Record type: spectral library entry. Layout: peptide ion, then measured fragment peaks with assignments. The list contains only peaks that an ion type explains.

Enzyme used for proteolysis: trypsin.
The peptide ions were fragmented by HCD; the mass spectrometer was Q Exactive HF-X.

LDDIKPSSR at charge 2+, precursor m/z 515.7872
m/z 175.121 (20) (y1)
m/z 201.126 (17) (a2)
m/z 229.121 (12) (b2)
m/z 344.150 (60) (b3)
m/z 344.215 (8) (y6(2+))
m/z 401.730 (18) (y7(2+))
m/z 428.231 (14) (y4-18)
m/z 446.241 (100) (y4)
m/z 459.244 (27) (y8(2+))
m/z 574.338 (41) (y5)
m/z 687.425 (13) (y6)
m/z 802.450 (12) (y7)
m/z 917.474 (8) (y8)
Probability: 0.99

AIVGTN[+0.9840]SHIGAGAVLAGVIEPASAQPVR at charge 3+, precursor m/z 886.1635
m/z 157.136 (11) (a2)
m/z 175.122 (9) (y1)
m/z 185.131 (17) (b2)
m/z 185.167 (8) (int IV-28)
m/z 213.163 (8) (int IV)
m/z 228.138 (8) (int GAV)
m/z 243.136 (7) (int IE)
m/z 284.201 (9) (b3)
m/z 341.226 (7) (b4)
m/z 371.242 (15) (y3)
m/z 413.239 (23) (y8(2+))
m/z 499.308 (6) (y4)
m/z 575.807 (11) (b13(2+))
m/z 616.332 (7) (b14-18(2+))
m/z 625.340 (23) (b14(2+))
m/z 657.380 (6) (y6)
m/z 681.885 (11) (b15(2+))
m/z 717.398 (9) (b16(2+))
m/z 736.905 (8) (b17-18(2+))
m/z 745.910 (22) (b17(2+))
m/z 795.451 (6) (b18(2+))
m/z 825.469 (100) (y8)
m/z 877.450 (8) (b9-17)
m/z 936.505 (32) (y9-18)
m/z 954.513 (44) (y9)
m/z 1049.585 (11) (y10-18)
m/z 1067.598 (43) (y10)
m/z 1150.601 (12) (b13)
m/z 1166.665 (6) (y11)
m/z 1223.689 (23) (y12)
m/z 1249.672 (17) (b14)
m/z 1294.724 (9) (y13)
Probability: 0.90

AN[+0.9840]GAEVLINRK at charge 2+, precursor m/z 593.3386
m/z 129.104 (82) (y1-18)
m/z 130.088 (29) (y1-17)
m/z 147.115 (70) (y1)
m/z 187.074 (16) (b2)
m/z 244.096 (42) (b3)
m/z 287.138 (19) (a4)
m/z 315.134 (17) (b4)
m/z 373.140 (20) (int N[+0.9840]GAE)
m/z 417.263 (36) (y3)
m/z 471.795 (21) (y8(2+))
m/z 500.308 (50) (y9(2+))
m/z 530.348 (54) (y4)
m/z 543.244 (17) (b6)
m/z 557.821 (65) (y10(2+))
m/z 584.338 (22) (precursor-18(2+))
m/z 643.432 (100) (y5)
m/z 742.505 (63) (y6)
m/z 871.546 (54) (y7)
m/z 999.611 (16) (y9)
Probability: 0.99